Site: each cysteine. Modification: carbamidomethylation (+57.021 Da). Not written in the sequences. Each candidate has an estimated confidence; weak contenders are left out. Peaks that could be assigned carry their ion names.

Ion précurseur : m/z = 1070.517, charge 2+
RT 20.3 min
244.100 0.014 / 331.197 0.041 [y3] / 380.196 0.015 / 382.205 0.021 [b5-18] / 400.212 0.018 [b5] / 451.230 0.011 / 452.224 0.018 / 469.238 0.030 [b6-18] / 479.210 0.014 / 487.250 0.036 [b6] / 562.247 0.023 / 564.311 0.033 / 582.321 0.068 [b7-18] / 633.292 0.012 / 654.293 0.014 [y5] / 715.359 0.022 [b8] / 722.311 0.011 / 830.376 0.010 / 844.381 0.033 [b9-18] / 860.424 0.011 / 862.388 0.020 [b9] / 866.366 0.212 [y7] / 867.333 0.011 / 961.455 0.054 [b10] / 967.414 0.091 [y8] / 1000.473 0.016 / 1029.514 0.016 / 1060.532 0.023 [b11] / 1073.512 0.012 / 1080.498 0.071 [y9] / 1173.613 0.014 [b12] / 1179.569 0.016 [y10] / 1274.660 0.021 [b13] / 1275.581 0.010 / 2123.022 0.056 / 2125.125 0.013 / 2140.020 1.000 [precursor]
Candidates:
  AAGSLSIDM(ox)VVLTPDCYSPK, 99%
Bonds covered: 10 of 19; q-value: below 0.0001; Organism: Akkermansia muciniphila; Precursor neutral mass: 2139.019 Da

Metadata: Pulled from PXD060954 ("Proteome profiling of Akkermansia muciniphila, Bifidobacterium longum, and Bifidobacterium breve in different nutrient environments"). The sample comes from Akkermansia muciniphila ATCC BAA-835. The sample: strain: ATCC BAA-835; treatment: monoculture; medium: BHI base medium; material: cell pellet; time: 24 h. The proteins underwent trypsin digestion. The peptides were measured on timsTOF Pro.